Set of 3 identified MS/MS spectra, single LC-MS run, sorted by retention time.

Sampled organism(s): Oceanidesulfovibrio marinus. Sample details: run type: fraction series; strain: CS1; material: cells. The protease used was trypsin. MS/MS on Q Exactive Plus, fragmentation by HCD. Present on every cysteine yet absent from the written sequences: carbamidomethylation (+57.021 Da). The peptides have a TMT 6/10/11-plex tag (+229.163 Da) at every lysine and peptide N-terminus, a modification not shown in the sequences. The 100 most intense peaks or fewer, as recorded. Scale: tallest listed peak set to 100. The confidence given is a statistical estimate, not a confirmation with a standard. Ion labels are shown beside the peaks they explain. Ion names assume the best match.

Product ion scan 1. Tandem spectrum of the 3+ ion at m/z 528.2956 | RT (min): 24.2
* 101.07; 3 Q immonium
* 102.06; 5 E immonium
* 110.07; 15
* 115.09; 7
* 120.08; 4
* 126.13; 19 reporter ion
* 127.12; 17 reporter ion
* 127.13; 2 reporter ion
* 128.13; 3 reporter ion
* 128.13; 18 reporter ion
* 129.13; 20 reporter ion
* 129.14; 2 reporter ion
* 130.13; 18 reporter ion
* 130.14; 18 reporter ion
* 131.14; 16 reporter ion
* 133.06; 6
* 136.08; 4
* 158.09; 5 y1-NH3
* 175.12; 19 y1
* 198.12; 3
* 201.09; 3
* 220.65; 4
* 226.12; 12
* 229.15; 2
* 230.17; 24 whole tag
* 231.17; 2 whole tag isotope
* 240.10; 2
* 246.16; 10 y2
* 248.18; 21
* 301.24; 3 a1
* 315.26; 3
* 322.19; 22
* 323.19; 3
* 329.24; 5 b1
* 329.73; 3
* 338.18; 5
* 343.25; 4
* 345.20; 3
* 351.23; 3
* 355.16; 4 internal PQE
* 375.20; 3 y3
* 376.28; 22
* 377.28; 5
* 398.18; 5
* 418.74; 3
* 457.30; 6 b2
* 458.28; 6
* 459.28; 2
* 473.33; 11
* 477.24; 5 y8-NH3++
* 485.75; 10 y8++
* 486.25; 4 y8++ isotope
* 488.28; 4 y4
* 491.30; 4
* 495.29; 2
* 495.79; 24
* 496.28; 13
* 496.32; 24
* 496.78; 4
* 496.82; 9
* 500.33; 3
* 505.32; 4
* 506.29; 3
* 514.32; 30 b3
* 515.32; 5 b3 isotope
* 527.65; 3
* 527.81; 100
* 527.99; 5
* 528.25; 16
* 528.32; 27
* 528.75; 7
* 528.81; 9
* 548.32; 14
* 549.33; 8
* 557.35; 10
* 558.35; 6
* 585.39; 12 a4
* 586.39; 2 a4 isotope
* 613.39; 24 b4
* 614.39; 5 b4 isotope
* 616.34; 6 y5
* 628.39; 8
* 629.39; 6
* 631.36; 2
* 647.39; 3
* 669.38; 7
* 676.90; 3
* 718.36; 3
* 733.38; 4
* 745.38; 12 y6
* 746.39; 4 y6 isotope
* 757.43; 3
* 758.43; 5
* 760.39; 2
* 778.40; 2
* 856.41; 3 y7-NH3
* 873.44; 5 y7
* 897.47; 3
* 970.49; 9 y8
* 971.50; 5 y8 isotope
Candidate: VQGVPQEQLEAR (confident)
Mods: only the fixed ones
Molecular formula: C65[13C]4H116N19[15N]O22
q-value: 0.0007

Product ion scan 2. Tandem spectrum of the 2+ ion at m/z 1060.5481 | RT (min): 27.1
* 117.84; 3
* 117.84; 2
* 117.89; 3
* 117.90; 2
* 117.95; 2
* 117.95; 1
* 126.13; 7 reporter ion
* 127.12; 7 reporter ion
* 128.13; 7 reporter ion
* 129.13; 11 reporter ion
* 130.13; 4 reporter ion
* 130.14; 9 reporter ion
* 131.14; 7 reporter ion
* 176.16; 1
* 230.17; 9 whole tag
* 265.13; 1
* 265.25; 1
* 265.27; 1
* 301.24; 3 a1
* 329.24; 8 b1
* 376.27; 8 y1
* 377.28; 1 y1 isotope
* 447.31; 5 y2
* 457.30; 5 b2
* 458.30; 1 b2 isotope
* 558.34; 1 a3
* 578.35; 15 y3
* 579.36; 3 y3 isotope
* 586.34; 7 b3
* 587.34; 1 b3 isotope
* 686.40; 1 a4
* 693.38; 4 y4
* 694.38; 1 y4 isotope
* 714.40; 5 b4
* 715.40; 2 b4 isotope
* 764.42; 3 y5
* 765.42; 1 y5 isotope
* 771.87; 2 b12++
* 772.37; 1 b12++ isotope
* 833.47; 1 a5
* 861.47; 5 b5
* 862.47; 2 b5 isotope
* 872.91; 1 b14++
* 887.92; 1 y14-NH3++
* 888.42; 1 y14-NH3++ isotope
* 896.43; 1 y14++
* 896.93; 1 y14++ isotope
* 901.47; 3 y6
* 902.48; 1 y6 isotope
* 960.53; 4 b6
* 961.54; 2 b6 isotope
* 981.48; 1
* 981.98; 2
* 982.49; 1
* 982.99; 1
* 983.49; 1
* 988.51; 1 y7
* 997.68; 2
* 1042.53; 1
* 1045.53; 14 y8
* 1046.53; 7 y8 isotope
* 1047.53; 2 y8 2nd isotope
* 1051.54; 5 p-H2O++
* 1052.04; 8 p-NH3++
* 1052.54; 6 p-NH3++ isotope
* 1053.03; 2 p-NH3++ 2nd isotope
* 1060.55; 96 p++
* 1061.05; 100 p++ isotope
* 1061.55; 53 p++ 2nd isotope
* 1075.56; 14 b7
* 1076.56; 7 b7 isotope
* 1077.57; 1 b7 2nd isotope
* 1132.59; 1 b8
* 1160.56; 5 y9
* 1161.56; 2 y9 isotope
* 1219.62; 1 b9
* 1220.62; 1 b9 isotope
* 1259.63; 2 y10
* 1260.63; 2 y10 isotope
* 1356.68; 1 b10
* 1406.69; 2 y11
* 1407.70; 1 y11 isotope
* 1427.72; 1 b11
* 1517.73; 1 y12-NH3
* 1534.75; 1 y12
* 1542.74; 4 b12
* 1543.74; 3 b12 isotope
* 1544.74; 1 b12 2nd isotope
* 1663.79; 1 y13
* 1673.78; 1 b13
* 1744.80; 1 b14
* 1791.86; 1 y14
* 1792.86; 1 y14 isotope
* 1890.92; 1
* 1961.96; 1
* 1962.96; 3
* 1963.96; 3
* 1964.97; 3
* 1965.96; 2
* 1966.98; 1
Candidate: VQEQFVDGSHADMAK (confident)
Mods: only the fixed ones
Molecular formula: C86[13C]8H148N22[15N]2O29S
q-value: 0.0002

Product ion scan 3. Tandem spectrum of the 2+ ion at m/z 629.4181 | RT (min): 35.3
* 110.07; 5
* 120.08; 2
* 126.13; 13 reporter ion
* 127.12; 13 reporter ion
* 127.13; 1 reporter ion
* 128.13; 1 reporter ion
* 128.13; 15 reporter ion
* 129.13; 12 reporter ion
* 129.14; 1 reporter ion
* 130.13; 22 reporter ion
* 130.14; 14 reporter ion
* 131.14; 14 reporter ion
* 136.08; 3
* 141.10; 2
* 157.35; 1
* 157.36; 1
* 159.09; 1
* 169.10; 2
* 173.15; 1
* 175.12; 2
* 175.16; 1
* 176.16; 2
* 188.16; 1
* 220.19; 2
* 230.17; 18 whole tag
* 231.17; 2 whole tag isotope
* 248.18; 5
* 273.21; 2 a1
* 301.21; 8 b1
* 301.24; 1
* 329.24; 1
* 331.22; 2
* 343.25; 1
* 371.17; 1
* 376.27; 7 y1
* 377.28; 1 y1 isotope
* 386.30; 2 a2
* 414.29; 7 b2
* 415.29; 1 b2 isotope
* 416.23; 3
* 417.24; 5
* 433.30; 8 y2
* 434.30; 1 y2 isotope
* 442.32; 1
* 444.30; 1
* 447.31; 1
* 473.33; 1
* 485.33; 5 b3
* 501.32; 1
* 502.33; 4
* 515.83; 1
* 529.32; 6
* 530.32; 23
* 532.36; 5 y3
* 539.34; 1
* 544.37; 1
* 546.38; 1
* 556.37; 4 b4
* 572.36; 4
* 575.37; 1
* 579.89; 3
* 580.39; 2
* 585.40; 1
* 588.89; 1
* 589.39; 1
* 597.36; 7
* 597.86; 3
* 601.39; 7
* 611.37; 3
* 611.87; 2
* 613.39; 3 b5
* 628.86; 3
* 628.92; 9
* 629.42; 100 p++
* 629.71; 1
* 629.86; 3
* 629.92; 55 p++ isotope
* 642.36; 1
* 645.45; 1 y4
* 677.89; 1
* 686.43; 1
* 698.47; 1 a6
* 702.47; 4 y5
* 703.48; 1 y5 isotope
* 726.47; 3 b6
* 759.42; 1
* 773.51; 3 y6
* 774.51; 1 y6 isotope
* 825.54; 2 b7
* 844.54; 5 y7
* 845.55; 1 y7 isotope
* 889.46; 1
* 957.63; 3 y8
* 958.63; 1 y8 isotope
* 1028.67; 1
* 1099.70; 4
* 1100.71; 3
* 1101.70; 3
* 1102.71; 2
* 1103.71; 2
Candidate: AIAAGIVGK (confident)
Mods: only the fixed ones
Molecular formula: C52[13C]8H106N12[15N]2O14
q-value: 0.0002